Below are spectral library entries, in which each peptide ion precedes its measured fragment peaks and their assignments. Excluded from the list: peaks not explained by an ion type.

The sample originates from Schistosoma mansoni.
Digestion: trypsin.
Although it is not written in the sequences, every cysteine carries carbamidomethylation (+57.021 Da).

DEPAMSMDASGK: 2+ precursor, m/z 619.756
102.0551	22	immonium E
129.1024	39	y1-H2O
130.0863	9	y1-NH3
147.1128	10	y1
186.1237	6	y2-H2O
204.1342	9	y2
217.0821	42	a2
245.0772	26	b2
291.1660	24	y3
342.1304	5	b3
362.2034	19	y4
477.2327	11	y5
608.2706	11	y6
695.3042	63	y7
826.3438	87	y8
897.3799	100	y9
994.4308	36	y10
Est. probability: 0.99

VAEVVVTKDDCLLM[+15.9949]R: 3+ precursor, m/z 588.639
143.1181	79	a2
171.1128	84	b2
175.1191	28	y1
258.1563	5	y2-CH4SO
272.1597	7	a3
282.1808	6	internal VVT-H2O
298.2120	5	internal VVV
300.1550	84	b3
300.1911	4	internal VVT
310.1761	7	internal EVV-H2O
322.1543	5	y2
328.1862	17	internal EVV
345.1768	5	internal TKD
399.2234	18	b4
435.2376	8	y3
484.3251	6	y4-CH4SO
533.7550	7	y8++
548.3229	5	y4
584.2777	11	y9++
633.8134	8	y10++
644.3547	26	y5-CH4SO
708.3521	20	y5
823.3798	22	y6
874.4100	85	y7-CH4SO
938.4062	71	y7
1002.5034	59	y8-CH4SO
1066.5009	25	y8
1103.5519	100	y9-CH4SO
1167.5471	51	y9
1202.6196	49	y10-CH4SO
1266.6162	22	y10
1301.6821	6	y11-CH4SO
1365.6957	5	y11
Est. probability: 0.99